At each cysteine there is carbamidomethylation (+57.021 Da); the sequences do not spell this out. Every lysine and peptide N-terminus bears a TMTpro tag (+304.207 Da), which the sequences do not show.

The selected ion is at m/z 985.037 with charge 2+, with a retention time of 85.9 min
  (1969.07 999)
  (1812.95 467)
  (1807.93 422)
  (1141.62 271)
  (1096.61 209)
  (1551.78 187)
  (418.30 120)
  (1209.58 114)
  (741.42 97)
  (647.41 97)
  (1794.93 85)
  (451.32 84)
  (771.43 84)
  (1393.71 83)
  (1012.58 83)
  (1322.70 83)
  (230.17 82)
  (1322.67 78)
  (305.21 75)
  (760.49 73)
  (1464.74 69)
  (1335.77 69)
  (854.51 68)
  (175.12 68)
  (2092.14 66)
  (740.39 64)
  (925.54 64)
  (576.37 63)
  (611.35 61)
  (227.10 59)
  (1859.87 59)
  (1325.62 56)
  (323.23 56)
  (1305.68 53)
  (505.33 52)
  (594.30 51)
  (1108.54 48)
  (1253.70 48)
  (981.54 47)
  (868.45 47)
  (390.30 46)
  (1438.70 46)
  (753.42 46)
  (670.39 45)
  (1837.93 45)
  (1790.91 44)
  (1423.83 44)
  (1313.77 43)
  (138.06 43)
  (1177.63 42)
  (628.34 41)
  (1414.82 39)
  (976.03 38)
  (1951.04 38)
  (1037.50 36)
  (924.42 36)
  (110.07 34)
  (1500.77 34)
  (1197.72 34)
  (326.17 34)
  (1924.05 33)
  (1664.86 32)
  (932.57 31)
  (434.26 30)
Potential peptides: {"LSAAITALNSESNFAR": "almost certain, 99%"}
PTMs: only the fixed ones; Cleavages seen: 10 of 15; Measured neutral mass: 1968.059 Da
Peak labels: y1 (175.12) | intact tag (305.21) | a1 (390.30) | b1 (418.30) | b2 (505.33) | b3 (576.37) | y5 (594.30) | b4 (647.41) | b5 (760.49) | y8 (924.42) | b7 (932.57) | prec-H2O^2+ (976.03) | y9 (1037.50) | y10 (1108.54) | y11 (1209.58) | y12 (1322.67) | y13 (1393.71) | y14 (1464.74) | y15 (1551.78) | prec (1969.07)

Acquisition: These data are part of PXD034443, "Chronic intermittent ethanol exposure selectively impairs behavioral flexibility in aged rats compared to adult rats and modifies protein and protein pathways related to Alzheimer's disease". Origin (species): Rattus norvegicus. Sample details: material: hippocampus; time: young adult (8 weeks old at start); tmt mix: ethanol gavage and water gavage rats; fraction: 12. Peptides were generated by digestion with trypsin. The mass spectrometer was Q Exactive HF.